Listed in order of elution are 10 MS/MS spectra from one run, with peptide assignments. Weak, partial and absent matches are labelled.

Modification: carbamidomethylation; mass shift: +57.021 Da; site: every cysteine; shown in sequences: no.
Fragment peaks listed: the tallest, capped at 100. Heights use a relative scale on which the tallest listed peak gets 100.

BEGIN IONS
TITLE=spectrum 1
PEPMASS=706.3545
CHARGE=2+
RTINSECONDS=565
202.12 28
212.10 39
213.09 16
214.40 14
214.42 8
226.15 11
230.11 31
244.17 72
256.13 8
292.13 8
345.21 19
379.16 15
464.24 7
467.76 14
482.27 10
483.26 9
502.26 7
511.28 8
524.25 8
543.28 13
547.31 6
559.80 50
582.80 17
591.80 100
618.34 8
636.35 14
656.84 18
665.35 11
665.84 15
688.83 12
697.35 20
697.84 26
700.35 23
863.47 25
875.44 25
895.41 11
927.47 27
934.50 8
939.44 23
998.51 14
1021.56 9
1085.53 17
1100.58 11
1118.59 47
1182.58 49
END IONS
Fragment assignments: y2 at 244.17; y3 at 345.21; y4 at 482.27; y6 at 700.35; y8 at 927.47; y8^2+ at 464.24; y9 at 998.51; y10 at 1085.53; y10^2+ at 543.28; y11 at 1182.58; y11^2+ at 591.80; b2 at 230.11; y2-18 at 226.15; y6-64 at 636.35; y8-64 at 863.47; y11-64 at 1118.59; y11-64^2+ at 559.80; y11-18^2+ at 582.80; b2-18 at 212.10; b2-17 at 213.09; b6-18 at 524.25; a2 at 202.12; parent-18^2+ at 697.35; parent-17^2+ at 697.84; internal PSA at 256.13; internal PSAGK[Acetyl] at 483.26
Leading candidate: QTPSAGK[Acetyl]AM[Oxidation]HTPK (0.99)

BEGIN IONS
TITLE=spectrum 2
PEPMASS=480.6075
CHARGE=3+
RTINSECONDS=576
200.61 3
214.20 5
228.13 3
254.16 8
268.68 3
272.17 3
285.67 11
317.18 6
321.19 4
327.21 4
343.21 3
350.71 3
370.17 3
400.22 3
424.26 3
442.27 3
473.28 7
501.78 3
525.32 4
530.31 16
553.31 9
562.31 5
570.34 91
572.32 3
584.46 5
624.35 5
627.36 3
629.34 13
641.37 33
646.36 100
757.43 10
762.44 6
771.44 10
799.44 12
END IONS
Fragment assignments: y2 at 272.17; y3 at 400.22; y5 at 641.37; y5^2+ at 321.19; b4 at 572.32; b5^2+ at 343.21; b6 at 799.44; y2-18 at 254.16; y5-17 at 624.35; a6 at 771.44
Leading candidate: QK[Lactyl]RSINLQQPR (0.80)

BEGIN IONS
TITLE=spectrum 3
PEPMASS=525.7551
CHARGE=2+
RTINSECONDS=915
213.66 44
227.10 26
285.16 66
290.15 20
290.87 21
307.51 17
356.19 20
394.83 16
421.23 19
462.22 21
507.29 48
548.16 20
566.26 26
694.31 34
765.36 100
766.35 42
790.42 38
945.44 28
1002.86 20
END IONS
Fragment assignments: y2 at 290.15; y4 at 566.26; y5 at 694.31; y6 at 765.36; b2 at 285.16; b3 at 356.19
Leading candidate: NK[Acetyl]AQFEDR selected as M+1 (0.99)

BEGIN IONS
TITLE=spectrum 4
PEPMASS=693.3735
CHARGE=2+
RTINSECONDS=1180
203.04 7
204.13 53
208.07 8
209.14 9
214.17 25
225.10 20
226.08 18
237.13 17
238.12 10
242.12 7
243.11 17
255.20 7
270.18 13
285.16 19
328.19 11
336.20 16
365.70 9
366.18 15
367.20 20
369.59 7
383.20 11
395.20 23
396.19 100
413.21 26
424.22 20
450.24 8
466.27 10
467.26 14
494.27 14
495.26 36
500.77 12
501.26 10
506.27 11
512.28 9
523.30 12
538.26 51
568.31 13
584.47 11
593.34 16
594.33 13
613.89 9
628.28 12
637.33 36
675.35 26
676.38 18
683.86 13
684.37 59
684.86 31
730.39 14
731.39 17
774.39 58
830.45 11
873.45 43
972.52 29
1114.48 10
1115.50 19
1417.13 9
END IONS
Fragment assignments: y2 at 204.13; y3 at 367.20; y4 at 424.22; y5 at 538.26; y6 at 637.33; y7 at 774.39; y8 at 873.45; y9 at 972.52; b2 at 243.11; b3 at 413.21; b4 at 512.28; b2-18 at 225.10; b2-17 at 226.08; b3-18 at 395.20; b3-17 at 396.19; b4-18 at 494.27; b4-17 at 495.26; b5-18 at 593.34; b5-17 at 594.33; b6-18 at 730.39; b6-17 at 731.39; b6-18^2+ at 365.70; b7-17 at 830.45; b9-18^2+ at 500.77; b9-17^2+ at 501.26; internal VH-28 at 209.14; internal VH at 237.13; internal K[Acetyl]V at 270.18; internal NK[Acetyl] at 285.16; internal VVH at 336.20
Leading candidate: QNK[Acetyl]VVHVNGYGK selected as M+1 (0.99)

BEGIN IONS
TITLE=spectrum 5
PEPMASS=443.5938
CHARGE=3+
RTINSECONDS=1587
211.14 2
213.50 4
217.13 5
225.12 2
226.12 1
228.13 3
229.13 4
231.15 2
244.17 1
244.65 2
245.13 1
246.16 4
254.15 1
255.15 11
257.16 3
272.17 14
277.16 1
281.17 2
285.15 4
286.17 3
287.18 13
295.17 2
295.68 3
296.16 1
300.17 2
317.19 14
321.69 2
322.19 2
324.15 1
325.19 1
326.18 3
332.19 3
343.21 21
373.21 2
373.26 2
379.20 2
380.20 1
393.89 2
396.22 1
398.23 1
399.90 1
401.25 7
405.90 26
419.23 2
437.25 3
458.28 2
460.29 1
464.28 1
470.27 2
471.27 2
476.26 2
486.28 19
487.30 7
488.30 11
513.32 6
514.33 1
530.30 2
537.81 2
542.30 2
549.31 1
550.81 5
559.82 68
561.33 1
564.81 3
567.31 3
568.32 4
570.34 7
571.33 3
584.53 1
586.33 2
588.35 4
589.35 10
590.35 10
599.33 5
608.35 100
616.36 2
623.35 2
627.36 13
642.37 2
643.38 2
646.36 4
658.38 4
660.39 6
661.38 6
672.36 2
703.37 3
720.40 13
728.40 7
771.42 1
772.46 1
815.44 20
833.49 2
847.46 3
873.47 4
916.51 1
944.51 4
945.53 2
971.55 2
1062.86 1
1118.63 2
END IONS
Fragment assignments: y4 at 660.39; y8 at 1118.63; y8^2+ at 559.82; y9^2+ at 608.35; y9^3+ at 405.90; b2 at 211.14; b5 at 570.34; b8^2+ at 513.32; y4-18 at 642.37; y4-18^2+ at 321.69; y8-18^2+ at 550.81; y9-18^2+ at 599.33
Leading candidate: LPPVYVRK[Lactyl]ER (0.60)

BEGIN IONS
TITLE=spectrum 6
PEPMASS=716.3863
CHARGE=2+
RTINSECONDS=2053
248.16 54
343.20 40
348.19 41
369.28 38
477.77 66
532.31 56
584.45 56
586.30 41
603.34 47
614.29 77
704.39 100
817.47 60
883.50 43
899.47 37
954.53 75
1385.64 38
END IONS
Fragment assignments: y2 at 248.16; y4 at 532.31; y5 at 603.34; y6 at 704.39; y7 at 817.47; y8 at 954.53; y8^2+ at 477.77; b3 at 348.19; b5 at 614.29; b8 at 899.47; a5 at 586.30; internal TAK[Acetyl] at 343.20
Leading candidate: ALYEHLTAK[Acetyl]NTK selected as M+1 (0.95)

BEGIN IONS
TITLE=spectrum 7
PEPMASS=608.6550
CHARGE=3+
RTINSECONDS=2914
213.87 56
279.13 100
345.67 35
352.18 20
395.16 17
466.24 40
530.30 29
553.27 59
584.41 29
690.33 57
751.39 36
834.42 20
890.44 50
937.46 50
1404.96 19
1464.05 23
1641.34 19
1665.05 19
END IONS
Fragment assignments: y4 at 466.24; y5 at 553.27; y6 at 690.33; y6^2+ at 345.67; y8 at 890.44; b7 at 834.42; b14^2+ at 751.39
Leading candidate: K[Acetyl]DIKGSYVSIHSSGFR selected as M+1 (0.55) / KDIK[Acetyl]GSYVSIHSSGFR selected as M+1 (0.35)
These differ only in where the modification sits.

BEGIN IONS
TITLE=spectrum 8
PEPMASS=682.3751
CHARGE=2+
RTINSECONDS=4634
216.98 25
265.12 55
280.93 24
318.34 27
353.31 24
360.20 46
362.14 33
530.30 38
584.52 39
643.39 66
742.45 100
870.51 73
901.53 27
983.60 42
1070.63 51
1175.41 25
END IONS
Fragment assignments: y3 at 360.20; y4 at 530.30; y5 at 643.39; y6 at 742.45; y7 at 870.51; y8 at 983.60; y9 at 1070.63; b3-18 at 362.14; a2 at 265.12
Leading candidate: EYSLQVLK[Acetyl]NAR selected as M+1 (0.99)

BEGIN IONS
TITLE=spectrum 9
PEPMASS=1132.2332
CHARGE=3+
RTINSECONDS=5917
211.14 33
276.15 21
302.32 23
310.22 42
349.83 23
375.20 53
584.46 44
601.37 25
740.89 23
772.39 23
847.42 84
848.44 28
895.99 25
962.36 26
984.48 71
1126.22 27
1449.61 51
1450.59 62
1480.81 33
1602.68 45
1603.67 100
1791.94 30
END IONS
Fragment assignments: y4 at 375.20; y9 at 847.42; y10 at 984.48; y15^2+ at 740.89; b8 at 962.36; y8-18 at 772.39; parent-17^3+ at 1126.22
Leading candidate: TPSSECYHGQSLGK[Lactyl]PLVLQAALHGQSSIGNGK selected as M+1 (0.35)

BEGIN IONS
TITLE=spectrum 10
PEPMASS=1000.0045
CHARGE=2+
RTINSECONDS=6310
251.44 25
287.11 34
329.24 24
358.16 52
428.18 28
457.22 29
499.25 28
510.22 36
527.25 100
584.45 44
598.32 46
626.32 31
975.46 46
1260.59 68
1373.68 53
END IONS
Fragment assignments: y2 at 287.11; y3 at 358.16; y4 at 457.22; y9 at 975.46; y12 at 1260.59; y13 at 1373.68; b5 at 527.25; b6 at 626.32; b5-17 at 510.22; a5 at 499.25; a6 at 598.32
Leading candidate: VPSENVLGEVGSGFK[Acetyl]VAMH (0.90)

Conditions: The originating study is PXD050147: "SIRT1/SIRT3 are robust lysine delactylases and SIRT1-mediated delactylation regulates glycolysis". Material from Homo sapiens was analysed. Sample details: strain: HepG2; material: cells; health: hepatoblastoma; genotype: wild type; extract: lysine acetylation peptide enrichment (pan anti-Kac). Protein digestion was performed with trypsin. Which instrument and fragmentation? Q Exactive HF and HCD.